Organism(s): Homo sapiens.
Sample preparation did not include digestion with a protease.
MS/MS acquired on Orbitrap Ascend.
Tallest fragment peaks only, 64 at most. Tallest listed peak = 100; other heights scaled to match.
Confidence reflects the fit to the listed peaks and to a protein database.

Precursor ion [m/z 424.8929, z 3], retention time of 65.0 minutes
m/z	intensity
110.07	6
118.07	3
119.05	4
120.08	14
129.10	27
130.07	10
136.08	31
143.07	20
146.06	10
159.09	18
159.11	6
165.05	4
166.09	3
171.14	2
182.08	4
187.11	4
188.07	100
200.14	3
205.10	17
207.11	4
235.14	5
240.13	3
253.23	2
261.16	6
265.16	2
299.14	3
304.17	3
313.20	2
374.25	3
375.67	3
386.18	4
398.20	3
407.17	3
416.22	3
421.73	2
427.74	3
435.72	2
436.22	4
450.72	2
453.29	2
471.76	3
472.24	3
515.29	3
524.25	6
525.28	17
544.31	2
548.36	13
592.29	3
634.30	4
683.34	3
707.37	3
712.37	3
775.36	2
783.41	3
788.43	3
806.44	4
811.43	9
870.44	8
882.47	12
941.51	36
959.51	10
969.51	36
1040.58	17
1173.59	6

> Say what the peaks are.
  205.10 y1
  304.17 y2
  1173.59 y9
  187.11 b2
  515.29 b5
  806.44 b7
  969.51 b8
  240.13 b3-H2O
  788.43 b7-H2O
  159.11 a2
  941.51 a8
  416.22 internal SAKE
  136.08 imm Y
  159.09 imm W

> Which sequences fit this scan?
1. VSAKEKYYVW [very high]

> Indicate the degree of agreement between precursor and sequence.
A theoretical m/z of 424.8923 puts the error at +1.4 ppm.